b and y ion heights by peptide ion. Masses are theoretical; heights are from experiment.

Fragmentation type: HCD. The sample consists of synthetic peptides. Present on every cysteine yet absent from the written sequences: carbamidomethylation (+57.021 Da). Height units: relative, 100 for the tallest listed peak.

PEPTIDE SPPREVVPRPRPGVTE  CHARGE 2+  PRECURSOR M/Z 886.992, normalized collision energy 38
148.060 15 y1
185.092 62 b2
438.246 31 b4
502.251 66 y5
567.289 28 b5
636.370 76 b11^2
755.405 87 y7
762.942 19 b14^2
765.425 81 b7
794.950 28 y14^2
813.465 56 b15^2
843.476 100 y15^2
1008.559 33 y9
1206.695 31 y11
1335.738 25 y12

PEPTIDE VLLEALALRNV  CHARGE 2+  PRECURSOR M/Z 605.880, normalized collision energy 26
118.086 1 y1
213.160 100 b2
232.129 15 y2
326.244 26 b3
378.740 1 y7^2
388.230 30 y3
443.261 1 y8^2
455.286 18 b4
490.319 9 b9^2
499.803 18 y9^2
501.314 44 y4
526.324 26 b5
547.340 6 b10^2
556.345 3 y10^2
572.352 85 y5
639.408 14 b6
685.436 65 y6
710.445 12 b7
756.473 81 y7
823.529 3 b8
885.515 76 y8
979.630 20 b9
998.599 81 y9
1093.673 3 b10
1111.683 7 y10

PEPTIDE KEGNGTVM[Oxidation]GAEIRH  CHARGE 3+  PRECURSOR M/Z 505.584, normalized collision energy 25
156.077 20 y1
213.135 3 y3^2
258.145 1 b2
277.656 4 y4^2
294.143 6 b6^2
312.178 9 y2
313.174 8 y5^2
315.166 1 b3
341.685 21 y6^2
343.677 5 b7^2
415.203 71 y7^2
417.195 11 b8^2
425.262 20 y3
429.209 3 b4
445.705 8 b9^2
464.737 20 y8^2
481.224 5 b10^2
486.231 3 b5
515.261 3 y9^2
543.772 5 y10^2
545.745 3 b11^2
554.305 49 y4
587.278 30 b6
625.342 15 y5
629.304 17 y12^2
680.338 30 b13^2
682.363 100 y6
686.347 57 b7
693.825 23 y13^2
829.398 33 y7
833.382 7 b8
890.404 7 b9
928.467 4 y8
961.441 2 b10
1090.483 4 b11

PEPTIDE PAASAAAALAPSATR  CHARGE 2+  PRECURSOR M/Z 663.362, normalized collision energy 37
169.097 100 b2
175.119 49 y1
240.134 75 b3
327.166 33 b4
398.203 19 b5
469.241 15 b6
531.289 43 y5
540.278 9 b7
602.326 46 y6
611.315 9 b8
715.410 42 y7
724.399 7 b9
786.447 62 y8
857.484 75 y9
928.521 68 y10
999.558 31 y11
1086.590 43 y12
1157.627 36 y13
1228.664 13 y14

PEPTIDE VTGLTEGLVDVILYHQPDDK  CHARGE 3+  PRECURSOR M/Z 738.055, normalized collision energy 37
147.113 18 y1
201.123 59 b2
258.145 31 b3
262.140 61 y2
370.172 4 y6^2
371.229 9 b4
377.167 11 y3
451.704 3 y7^2
472.277 7 b5
474.219 100 y4
508.246 2 y8^2
564.788 4 y9^2
602.278 19 y5
614.322 7 y10^2
658.341 2 b7
671.836 3 y11^2
721.370 8 y12^2
739.337 52 y6
771.425 3 b8
806.422 7 y14^2
870.944 2 y15^2
902.400 45 y7
921.468 3 y16^2
985.520 4 b10
1015.484 45 y8
1128.568 30 y9
1227.637 15 y10
1342.664 35 y11
1441.732 16 y12
1554.816 2 y13
1611.838 7 y14

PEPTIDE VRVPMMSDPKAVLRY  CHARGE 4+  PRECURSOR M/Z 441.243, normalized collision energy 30
128.592 1 b2^2
178.126 2 b3^2
182.081 4 y1
226.653 9 b4^2
256.177 10 b2
292.173 1 b5^2
338.182 1 y2
355.245 58 b3
357.693 2 b6^2
375.237 7 y6^2
393.878 1 y10^3
401.209 1 b7^2
423.763 100 y7^2
451.266 5 y3
452.298 1 b4
458.723 1 b8^2
469.909 1 y12^3
481.277 3 y8^2
524.793 20 y9^2
550.335 7 y4
554.965 2 y14^3
583.338 39 b5
590.313 46 y10^2
606.815 1 b11^2
621.372 29 y5
655.833 7 y11^2
704.360 1 y12^2
714.379 4 b6
749.467 6 y6
801.411 1 b7
846.520 6 y7
916.438 1 b8
961.547 1 y8
1048.579 1 y9